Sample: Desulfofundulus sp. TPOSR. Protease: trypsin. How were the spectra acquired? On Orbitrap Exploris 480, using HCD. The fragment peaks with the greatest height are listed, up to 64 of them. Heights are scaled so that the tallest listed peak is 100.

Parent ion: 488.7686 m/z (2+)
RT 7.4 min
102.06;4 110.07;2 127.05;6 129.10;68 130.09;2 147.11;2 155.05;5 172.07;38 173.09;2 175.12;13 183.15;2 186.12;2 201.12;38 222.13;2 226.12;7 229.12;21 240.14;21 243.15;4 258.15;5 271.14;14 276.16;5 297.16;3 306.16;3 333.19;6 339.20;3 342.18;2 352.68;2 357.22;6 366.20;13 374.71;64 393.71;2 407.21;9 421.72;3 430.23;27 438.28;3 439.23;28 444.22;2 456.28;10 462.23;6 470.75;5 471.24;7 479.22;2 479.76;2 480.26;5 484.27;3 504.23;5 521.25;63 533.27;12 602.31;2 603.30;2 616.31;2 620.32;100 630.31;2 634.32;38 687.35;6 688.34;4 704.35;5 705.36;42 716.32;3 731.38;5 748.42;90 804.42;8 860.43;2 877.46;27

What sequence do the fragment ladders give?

The precursor is at m/z 488.7686, its charge is 2+, and its neutral mass is 975.523 Da.

y series, C-terminal residue first, counted from water plus a proton (19.018):
y1 175.12: +156.10 = R
y2 306.16: +131.04 = M
y3 407.21: +101.05 = T
y4 521.25: +114.04 = N
y5 620.32: +99.07 = V
y6 748.42: +128.10 = K
y7 877.46: +129.04 = E
From the end of the y ladder to the whole peptide (MH+): 99.07 = V

b ladder from the N-terminus, baseline proton = 1.007:
b2 229.12: +228.11 = a mass that would fit D + L/I, or E + V, or M + P
b3 357.22: +128.10 = K
b4 456.28: +99.06 = V

The matching peptide is VEKVNTMR; 975.517 Da is its calculated mass.

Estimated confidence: 0.99
Peaks accounted for: 175.12 is y1 | 306.16 is y2 | 407.21 is y3 | 521.25 is y4 | 620.32 is y5 | 748.42 is y6 | 374.71 is y6++ | 877.46 is y7 | 439.23 is y7++ | 229.12 is b2 | 357.22 is b3 | 456.28 is b4 | 504.23 is y4-NH3 | 602.31 is y5-H2O | 603.30 is y5-NH3 | 366.20 is y6-NH3++ | 860.43 is y7-NH3 | 430.23 is y7-H2O++ | 339.20 is b3-H2O | 438.28 is b4-H2O | 201.12 is a2 | 479.76 is parent-H2O++ | 480.26 is parent-NH3++ | 240.14 is internal EK-H2O | 258.15 is internal EK | 102.06 is imm(E)